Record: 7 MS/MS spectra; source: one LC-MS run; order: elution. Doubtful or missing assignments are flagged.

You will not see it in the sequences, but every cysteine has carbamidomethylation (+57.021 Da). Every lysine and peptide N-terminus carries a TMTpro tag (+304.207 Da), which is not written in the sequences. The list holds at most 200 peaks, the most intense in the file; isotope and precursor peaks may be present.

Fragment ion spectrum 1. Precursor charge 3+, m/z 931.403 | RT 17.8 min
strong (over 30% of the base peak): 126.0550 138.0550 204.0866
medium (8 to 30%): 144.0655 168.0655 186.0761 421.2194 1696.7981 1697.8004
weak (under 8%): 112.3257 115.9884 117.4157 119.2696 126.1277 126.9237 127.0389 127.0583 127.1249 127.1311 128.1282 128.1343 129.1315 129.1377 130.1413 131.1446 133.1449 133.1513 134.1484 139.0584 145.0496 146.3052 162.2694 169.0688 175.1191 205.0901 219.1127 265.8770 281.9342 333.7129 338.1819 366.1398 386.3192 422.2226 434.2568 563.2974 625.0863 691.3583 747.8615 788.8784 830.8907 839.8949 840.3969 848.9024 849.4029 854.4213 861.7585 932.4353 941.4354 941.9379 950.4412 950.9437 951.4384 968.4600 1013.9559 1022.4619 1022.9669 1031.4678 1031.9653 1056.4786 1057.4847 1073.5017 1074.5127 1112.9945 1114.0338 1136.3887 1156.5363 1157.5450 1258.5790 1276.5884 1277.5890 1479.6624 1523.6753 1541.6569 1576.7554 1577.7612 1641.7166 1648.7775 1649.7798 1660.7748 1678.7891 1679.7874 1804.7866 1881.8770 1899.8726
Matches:
* EEQYN[Glycan:HexNAc4Hex3]STYR 90%
Theoretical neutral mass: 2791.1878 Da; Backbone bonds with an ion: 7 of 8; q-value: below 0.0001; Neutral mass: 2791.187 Da
Fragment assignments: reporter ion 126.1277, reporter ion 127.1249, reporter ion 127.1311, reporter ion 128.1282, reporter ion 128.1343, reporter ion 129.1315, reporter ion 129.1377, reporter ion 130.1413, reporter ion 131.1446, reporter ion 133.1449, reporter ion 133.1513, reporter ion 134.1484, HexNAc fragment oxonium 138.0550, HexNAc fragment oxonium 13C 139.0584, HexNAc fragment oxonium 144.0655, HexNAc-2H2O oxonium 168.0655, HexNAc-2H2O oxonium 13C 169.0688, y1 175.1191, HexNAc-H2O oxonium 186.0761, HexNAc oxonium 204.0866, HexNAc oxonium 13C 205.0901, y2 338.1819, HexHexNAc oxonium 366.1398, y3-H2O 421.2194, y3-H2O 13C 422.2226, b1 434.2568, b2 563.2974, b3 691.3583, Y1 2+ 848.9024, Y1 2+ 13C 849.4029, b4 854.4213, b5 968.4600, Y3 2+ 1031.4678, Y3 2+ 13C 1031.9653, b7 1156.5363, b7 13C 1157.5450, Y1 1696.7981, Y1 13C 1697.8004, Y2 1899.8726

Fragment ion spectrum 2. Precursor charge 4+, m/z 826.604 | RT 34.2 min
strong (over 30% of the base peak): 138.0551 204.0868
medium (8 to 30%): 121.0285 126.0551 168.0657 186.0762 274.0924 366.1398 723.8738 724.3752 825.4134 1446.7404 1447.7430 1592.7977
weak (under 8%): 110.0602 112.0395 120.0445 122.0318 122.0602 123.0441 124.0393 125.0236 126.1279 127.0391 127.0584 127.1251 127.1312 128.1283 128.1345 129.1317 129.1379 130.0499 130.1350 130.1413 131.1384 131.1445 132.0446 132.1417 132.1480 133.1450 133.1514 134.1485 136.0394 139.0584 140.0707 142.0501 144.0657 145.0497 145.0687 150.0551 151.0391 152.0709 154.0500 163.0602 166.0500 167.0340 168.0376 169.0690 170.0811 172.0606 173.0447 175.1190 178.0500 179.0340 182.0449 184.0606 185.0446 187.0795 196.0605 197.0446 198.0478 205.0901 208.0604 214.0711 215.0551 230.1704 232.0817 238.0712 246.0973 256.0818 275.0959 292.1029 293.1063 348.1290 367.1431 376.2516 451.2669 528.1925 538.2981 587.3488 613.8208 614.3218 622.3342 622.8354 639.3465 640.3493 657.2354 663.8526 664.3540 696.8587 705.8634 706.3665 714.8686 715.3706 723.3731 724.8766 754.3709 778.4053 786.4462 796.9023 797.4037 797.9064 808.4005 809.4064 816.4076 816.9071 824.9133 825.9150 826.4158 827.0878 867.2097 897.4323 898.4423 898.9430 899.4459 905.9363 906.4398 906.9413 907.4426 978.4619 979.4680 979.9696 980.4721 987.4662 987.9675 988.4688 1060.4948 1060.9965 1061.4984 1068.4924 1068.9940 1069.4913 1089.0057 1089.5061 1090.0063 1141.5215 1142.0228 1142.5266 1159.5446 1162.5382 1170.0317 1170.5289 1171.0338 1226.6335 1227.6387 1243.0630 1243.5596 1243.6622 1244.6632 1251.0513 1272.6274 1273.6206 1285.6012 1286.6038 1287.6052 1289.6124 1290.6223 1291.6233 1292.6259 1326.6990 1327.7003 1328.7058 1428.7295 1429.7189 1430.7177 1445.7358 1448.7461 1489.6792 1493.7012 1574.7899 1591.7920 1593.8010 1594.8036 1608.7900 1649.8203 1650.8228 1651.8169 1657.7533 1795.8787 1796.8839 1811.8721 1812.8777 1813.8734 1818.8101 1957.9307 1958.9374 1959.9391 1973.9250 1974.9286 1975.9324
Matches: no peptide assigned
Neutral mass: 3302.387 Da

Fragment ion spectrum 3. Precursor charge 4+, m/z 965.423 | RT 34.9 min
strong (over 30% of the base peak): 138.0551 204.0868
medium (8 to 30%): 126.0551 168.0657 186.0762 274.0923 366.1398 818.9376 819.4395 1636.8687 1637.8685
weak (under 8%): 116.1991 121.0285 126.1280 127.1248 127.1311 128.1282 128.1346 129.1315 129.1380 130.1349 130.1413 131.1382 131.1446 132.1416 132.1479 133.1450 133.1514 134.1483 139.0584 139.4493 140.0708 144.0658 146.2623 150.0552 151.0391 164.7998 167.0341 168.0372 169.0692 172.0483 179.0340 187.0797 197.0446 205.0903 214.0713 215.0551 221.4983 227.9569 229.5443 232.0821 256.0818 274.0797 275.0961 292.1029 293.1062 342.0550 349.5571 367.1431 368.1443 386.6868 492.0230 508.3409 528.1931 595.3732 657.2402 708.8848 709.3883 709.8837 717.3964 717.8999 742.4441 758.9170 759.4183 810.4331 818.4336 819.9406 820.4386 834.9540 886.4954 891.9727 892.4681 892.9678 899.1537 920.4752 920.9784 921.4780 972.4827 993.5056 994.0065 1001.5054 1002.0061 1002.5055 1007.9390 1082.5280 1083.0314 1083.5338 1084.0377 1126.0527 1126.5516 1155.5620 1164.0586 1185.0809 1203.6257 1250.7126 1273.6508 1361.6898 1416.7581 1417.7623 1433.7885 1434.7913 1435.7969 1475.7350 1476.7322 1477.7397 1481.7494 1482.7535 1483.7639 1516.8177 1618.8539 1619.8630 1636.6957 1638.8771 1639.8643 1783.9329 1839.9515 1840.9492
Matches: no peptide assigned
Neutral mass: 3857.663 Da

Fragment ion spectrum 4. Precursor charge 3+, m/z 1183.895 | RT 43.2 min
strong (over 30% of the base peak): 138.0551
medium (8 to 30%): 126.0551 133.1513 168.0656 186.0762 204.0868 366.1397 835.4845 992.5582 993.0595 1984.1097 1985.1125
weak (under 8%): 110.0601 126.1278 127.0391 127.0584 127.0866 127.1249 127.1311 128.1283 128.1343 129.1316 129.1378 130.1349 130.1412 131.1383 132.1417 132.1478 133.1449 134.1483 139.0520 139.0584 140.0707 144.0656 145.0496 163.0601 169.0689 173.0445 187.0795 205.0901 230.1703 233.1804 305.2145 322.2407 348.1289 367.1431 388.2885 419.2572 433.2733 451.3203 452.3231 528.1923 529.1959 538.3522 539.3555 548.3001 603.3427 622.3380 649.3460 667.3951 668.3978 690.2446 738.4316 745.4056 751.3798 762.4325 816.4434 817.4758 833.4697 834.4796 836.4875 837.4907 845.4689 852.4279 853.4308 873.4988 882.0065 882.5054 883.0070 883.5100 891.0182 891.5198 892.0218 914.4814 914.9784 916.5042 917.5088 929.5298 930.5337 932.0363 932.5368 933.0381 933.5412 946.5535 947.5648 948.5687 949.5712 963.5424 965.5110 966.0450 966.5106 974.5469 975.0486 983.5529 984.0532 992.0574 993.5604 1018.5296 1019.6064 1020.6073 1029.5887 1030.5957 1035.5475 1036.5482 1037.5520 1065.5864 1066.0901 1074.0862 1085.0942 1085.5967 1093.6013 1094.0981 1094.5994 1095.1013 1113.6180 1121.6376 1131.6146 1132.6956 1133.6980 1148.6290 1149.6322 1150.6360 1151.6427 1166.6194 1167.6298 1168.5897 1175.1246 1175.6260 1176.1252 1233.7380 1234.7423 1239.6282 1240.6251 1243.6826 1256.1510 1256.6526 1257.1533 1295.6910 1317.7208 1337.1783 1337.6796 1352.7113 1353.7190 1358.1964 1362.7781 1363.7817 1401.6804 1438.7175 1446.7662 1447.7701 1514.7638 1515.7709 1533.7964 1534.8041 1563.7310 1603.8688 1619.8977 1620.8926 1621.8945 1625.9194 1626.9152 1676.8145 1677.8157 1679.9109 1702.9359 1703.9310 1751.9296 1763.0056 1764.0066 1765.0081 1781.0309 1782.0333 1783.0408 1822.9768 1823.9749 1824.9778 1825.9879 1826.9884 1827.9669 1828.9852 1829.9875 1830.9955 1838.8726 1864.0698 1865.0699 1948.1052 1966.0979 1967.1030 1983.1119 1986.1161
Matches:
* NETLALPAESK carrying about 1769 Da of N-glycan of unsettled composition 90%
Neutral mass: 3548.663 Da
Fragment assignments: reporter ion 126.1278, reporter ion 127.1249, reporter ion 127.1311, reporter ion 128.1283, reporter ion 128.1343, reporter ion 129.1316, reporter ion 129.1378, reporter ion 130.1349, reporter ion 130.1412, reporter ion 131.1383, reporter ion 132.1417, reporter ion 132.1478, reporter ion 133.1449, reporter ion 133.1513, reporter ion 134.1483, HexNAc fragment oxonium 138.0551, HexNAc fragment oxonium 13C 139.0584, HexNAc fragment oxonium 144.0656, HexNAc-2H2O oxonium 168.0656, HexNAc-2H2O oxonium 13C 169.0689, HexNAc-H2O oxonium 186.0762, HexNAc-H2O oxonium 13C 187.0795, HexNAc oxonium 204.0868, HexNAc oxonium 13C 205.0901, cleaved tag 305.2145, HexHexNAc oxonium 366.1397, HexHexNAc oxonium 13C 367.1431, y1 451.3203, y1 13C 452.3231, y2 538.3522, y2 13C 539.3555, y3 667.3951, y3 13C 668.3978, b5 833.4697, b5 13C 834.4796, y5 835.4845, y5 13C 836.4875, y5 13C2 837.4907, Y0 2+ 891.0182, Y0 2+ 13C 891.5198, Y0 2+ 13C2 892.0218, b6 946.5535, b6 13C 947.5648, y6 948.5687, y6 13C 949.5712, Y1 2+ 992.5582, Y1 2+ 13C 993.0595, Y1 2+ 13C2 993.5604, y7 1019.6064, y7 13C 1020.6073, Y2 2+ 1094.0981, Y2 2+ 13C 1094.5994, Y2 2+ 13C2 1095.1013, Y3 2+ 1175.1246, Y3 2+ 13C 1175.6260, Y3 2+ 13C2 1176.1252, y9 1233.7380, y9 13C 1234.7423, Y4 2+ 1256.1510, Y4 2+ 13C 1256.6526, Y4 2+ 13C2 1257.1533, Y0 1781.0309, Y0 13C 1782.0333, Y0 13C2 1783.0408, Y1 1984.1097, Y1 13C 1985.1125, Y1 13C2 1986.1161

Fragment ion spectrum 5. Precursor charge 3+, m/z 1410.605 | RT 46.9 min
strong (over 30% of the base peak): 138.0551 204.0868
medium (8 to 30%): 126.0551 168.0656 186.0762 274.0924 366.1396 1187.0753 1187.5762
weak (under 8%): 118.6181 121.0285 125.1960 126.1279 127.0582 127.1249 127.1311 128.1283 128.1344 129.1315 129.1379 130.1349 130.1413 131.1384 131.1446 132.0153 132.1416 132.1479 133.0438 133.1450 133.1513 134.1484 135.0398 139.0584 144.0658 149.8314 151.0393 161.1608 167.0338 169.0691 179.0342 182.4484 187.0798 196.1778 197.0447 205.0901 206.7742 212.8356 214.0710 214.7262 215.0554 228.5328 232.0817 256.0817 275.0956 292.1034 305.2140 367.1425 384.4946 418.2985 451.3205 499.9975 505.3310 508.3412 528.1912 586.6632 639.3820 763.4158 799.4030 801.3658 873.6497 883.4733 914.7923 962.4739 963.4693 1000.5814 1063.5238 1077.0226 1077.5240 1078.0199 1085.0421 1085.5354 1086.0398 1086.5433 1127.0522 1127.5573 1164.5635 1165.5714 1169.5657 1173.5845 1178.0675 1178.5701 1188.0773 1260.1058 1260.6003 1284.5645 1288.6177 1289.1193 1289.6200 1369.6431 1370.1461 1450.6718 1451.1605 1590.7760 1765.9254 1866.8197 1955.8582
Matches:
* ISEENETTCYMGK carrying about 2060 Da of N-glycan of unsettled composition 90%
Neutral mass: 4228.793 Da
Fragment assignments: reporter ion 126.1279, reporter ion 127.1249, reporter ion 127.1311, reporter ion 128.1283, reporter ion 128.1344, reporter ion 129.1315, reporter ion 129.1379, reporter ion 130.1349, reporter ion 130.1413, reporter ion 131.1384, reporter ion 131.1446, reporter ion 132.1416, reporter ion 132.1479, imm(C(cam)) 133.0438, reporter ion 133.1450, reporter ion 133.1513, reporter ion 134.1484, HexNAc fragment oxonium 138.0551, HexNAc fragment oxonium 13C 139.0584, HexNAc fragment oxonium 144.0658, HexNAc-2H2O oxonium 168.0656, HexNAc-2H2O oxonium 13C 169.0691, HexNAc-H2O oxonium 186.0762, HexNAc-H2O oxonium 13C 187.0798, HexNAc oxonium 204.0868, HexNAc oxonium 13C 205.0901, NeuAc-H2O oxonium 274.0924, NeuAc-H2O oxonium 13C 275.0956, NeuAc oxonium 292.1034, cleaved tag 305.2140, HexHexNAc oxonium 366.1396, HexHexNAc oxonium 13C 367.1425, b1 418.2985, y1 451.3205, b2 505.3310, y2 508.3412, Hex2HexNAc oxonium 528.1912, y3 639.3820, b4 763.4158, y5 962.4739, y5 13C 963.4693, y6 1063.5238, Y0 2+ 1085.5354, Y0 2+ 13C 1086.0398, Y0 2+ 13C2 1086.5433, y7 1164.5635, y7 13C 1165.5714, Y1 2+ 1187.0753, Y1 2+ 13C 1187.5762, Y1 2+ 13C2 1188.0773, Y2 2+ 1288.6177, Y2 2+ 13C 1289.1193, Y2 2+ 13C2 1289.6200, Y3 2+ 1369.6431, Y3 2+ 13C 1370.1461, Y4 2+ 1450.6718

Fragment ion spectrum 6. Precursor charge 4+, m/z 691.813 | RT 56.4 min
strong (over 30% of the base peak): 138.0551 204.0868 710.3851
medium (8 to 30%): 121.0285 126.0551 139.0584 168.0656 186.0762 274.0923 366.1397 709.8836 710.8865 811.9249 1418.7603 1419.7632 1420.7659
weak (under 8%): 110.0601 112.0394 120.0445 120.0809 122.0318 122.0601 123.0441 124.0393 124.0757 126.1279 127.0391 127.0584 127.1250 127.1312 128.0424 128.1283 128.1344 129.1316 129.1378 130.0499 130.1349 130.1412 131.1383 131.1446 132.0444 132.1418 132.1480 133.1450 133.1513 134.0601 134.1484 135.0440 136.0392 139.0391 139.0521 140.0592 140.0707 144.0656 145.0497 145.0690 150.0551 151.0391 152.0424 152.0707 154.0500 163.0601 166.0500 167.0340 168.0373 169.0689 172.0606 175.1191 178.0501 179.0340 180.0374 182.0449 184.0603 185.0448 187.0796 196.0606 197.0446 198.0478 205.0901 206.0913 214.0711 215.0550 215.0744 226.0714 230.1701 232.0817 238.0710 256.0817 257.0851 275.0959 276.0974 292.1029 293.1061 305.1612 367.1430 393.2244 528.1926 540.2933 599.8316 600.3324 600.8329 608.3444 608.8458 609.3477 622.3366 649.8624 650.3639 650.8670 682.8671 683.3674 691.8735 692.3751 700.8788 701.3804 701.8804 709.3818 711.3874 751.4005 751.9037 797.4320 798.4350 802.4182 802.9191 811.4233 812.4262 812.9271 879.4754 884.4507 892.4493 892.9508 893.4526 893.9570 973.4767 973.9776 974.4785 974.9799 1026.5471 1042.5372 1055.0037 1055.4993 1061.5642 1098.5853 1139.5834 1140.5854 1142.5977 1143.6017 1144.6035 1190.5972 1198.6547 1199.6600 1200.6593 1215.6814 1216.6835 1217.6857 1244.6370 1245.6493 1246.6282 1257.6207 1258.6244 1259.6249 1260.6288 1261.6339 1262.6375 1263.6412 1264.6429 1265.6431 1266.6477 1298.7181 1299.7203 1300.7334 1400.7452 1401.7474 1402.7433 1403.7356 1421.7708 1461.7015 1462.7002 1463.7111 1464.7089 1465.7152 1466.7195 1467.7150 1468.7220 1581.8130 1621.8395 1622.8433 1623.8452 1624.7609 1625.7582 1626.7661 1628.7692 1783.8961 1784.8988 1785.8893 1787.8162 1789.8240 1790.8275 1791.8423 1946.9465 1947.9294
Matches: no reliable match
Neutral mass: 2763.223 Da

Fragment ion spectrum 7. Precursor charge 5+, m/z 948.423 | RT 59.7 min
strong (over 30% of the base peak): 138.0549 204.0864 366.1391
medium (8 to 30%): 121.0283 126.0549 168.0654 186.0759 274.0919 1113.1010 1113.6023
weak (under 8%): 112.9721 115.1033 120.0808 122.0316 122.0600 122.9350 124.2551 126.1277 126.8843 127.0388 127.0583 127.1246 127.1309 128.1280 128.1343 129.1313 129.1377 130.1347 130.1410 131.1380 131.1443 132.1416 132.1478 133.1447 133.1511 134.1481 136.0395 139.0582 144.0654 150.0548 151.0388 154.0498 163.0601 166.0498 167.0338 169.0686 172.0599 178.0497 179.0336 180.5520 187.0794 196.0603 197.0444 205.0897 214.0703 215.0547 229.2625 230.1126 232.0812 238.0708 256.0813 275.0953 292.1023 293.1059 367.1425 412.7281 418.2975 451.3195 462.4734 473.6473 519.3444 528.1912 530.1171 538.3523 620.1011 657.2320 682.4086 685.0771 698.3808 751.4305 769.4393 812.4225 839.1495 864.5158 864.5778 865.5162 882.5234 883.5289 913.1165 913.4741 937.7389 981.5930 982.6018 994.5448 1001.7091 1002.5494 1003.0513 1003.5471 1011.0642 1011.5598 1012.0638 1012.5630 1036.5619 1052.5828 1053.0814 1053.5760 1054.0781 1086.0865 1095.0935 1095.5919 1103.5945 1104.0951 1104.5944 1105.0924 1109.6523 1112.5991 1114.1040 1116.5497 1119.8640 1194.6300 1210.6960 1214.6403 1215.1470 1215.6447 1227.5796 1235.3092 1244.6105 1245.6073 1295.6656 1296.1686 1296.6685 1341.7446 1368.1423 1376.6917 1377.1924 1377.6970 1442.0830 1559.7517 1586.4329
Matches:
* ITYSIVQTNCSK carrying about 2716 Da of N-glycan of unsettled composition 90%
Neutral mass: 4737.079 Da
Fragment assignments: reporter ion 126.1277, reporter ion 127.1246, reporter ion 127.1309, reporter ion 128.1280, reporter ion 128.1343, reporter ion 129.1313, reporter ion 129.1377, reporter ion 130.1347, reporter ion 130.1410, reporter ion 131.1380, reporter ion 131.1443, reporter ion 132.1416, reporter ion 132.1478, reporter ion 133.1447, reporter ion 133.1511, reporter ion 134.1481, HexNAc fragment oxonium 138.0549, HexNAc fragment oxonium 13C 139.0582, HexNAc fragment oxonium 144.0654, HexNAc-2H2O oxonium 168.0654, HexNAc-2H2O oxonium 13C 169.0686, HexNAc-H2O oxonium 186.0759, HexNAc-H2O oxonium 13C 187.0794, HexNAc oxonium 204.0864, HexNAc oxonium 13C 205.0897, int(QT) 230.1126, NeuAc-H2O oxonium 274.0919, NeuAc-H2O oxonium 13C 275.0953, NeuAc oxonium 292.1023, NeuAc oxonium 13C 293.1059, HexHexNAc oxonium 366.1391, HexHexNAc oxonium 13C 367.1425, b1 418.2975, Hex2HexNAc oxonium 528.1912, y2 538.3523, HexHexNAcNeuAc oxonium 657.2320, y3 698.3808, b4 769.4393, b5-H2O 864.5158, b5-H2O 13C 865.5162, b5 882.5234, b5 13C 883.5289, b6 981.5930, b6 13C 982.6018, Y0 2+ 1011.5598, Y0 2+ 13C 1012.0638, Y0 2+ 13C2 1012.5630, b7 1109.6523, Y1 2+ 1113.1010, Y1 2+ 13C 1113.6023, Y1 2+ 13C2 1114.1040, Y2 2+ 1214.6403, Y2 2+ 13C 1215.1470, Y2 2+ 13C2 1215.6447, Y3 2+ 1295.6656, Y3 2+ 13C 1296.1686, Y3 2+ 13C2 1296.6685, Y4 2+ 1376.6917, Y4 2+ 13C 1377.1924, Y4 2+ 13C2 1377.6970

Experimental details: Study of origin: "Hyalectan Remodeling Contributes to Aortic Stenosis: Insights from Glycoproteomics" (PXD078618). Origin (species): Homo sapiens. Conditions of this sample: material: aortic valve leaflet; extract: guanidine HCl extract, glycopeptide enriched (HILIC-Z); multiplexed groups: control valve, noncalcified and calcified regions of diseased valve, pooled reference. Digested with trypsin. MS/MS on Orbitrap Ascend, fragmentation by HCD.